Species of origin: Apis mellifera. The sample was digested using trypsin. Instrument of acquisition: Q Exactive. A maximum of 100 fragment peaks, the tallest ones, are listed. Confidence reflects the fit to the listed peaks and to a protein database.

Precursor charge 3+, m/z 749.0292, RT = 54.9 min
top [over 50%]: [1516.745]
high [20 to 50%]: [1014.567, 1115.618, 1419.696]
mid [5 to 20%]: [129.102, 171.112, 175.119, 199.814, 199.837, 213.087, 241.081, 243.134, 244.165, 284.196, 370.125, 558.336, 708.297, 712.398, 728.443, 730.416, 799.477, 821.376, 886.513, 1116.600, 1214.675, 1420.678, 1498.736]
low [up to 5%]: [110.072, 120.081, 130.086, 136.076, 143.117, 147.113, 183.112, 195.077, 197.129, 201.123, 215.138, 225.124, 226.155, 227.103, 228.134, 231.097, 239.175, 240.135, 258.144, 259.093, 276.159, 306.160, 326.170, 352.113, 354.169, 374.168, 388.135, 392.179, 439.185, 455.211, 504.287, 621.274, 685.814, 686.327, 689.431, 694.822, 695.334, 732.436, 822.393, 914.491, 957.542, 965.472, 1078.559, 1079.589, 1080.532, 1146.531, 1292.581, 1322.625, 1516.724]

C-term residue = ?
Lysine, symbol K.

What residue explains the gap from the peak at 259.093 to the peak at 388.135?
The observed gap, 129.042, agrees with the residue mass of glutamate (E), 129.043.

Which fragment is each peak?
m/z 1516.745: y12
m/z 1419.696: y11
m/z 241.081: b2-18
m/z 129.102: y1-18
m/z 370.125: b3-18
m/z 1498.736: y12-18
m/z 231.097: a2
m/z 258.144: y2-18
m/z 147.113: y1
m/z 259.093: b2
m/z 136.076: imm. Y
m/z 388.135: b3
m/z 455.211: int. PEDL
m/z 326.170: int. EVP
m/z 276.159: y2
m/z 439.185: int. PPED
m/z 130.086: y1-17

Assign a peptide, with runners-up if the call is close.
EEELEVPPEDLC[Carbamidomethyl]RPYIEK (near certain, 99%)

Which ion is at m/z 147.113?
You are looking at y1 at m/z 147.113, which corresponds to the last residue (K), charge 1+.